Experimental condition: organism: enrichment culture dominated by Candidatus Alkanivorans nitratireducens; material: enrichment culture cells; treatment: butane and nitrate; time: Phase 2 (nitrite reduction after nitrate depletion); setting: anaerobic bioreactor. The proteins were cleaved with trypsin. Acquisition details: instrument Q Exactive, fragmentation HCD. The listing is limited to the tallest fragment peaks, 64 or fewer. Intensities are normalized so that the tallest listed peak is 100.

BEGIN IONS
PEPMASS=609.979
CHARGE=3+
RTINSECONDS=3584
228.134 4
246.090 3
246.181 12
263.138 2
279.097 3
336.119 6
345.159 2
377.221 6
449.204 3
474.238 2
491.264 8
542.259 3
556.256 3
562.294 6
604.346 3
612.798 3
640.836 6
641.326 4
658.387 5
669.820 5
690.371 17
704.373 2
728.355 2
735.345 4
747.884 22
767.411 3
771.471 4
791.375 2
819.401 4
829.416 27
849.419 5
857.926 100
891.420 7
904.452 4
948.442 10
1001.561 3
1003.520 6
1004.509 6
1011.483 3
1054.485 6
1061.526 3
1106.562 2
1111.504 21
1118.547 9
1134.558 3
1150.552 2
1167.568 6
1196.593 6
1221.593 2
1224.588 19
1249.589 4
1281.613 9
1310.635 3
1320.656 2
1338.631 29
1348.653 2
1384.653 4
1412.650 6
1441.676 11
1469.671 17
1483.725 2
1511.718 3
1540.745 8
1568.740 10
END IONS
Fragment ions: {"y2": 246.18, "y3": 377.22, "y4": 491.26, "y5": 604.35, "y6": 767.41, "y8": 1011.48, "y10++": 640.84, "y11++": 690.37, "y12++": 747.88, "y13++": 829.42, "y14++": 857.93, "b4": 449.20, "b9": 1061.53, "b10": 1224.59, "b10++": 612.80, "y4-NH3": 474.24, "y9-NH3": 1150.55, "y14-NH3++": 849.42, "b11-NH3": 1320.66, "a10": 1196.59, "int LN": 228.13, "int NM": 246.09, "int YD": 279.10, "int GYD": 336.12, "int NMV": 345.16}
Shortlist:
- IGYDVLRDEYLNMVK - confident, 99%
Modified residues: none
Chemical formula: C82H130N20O25S
Intensity explained: 53%
Backbone bonds with an ion: 11 of 14
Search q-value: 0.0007
Precursor neutral mass: 1826.915 Da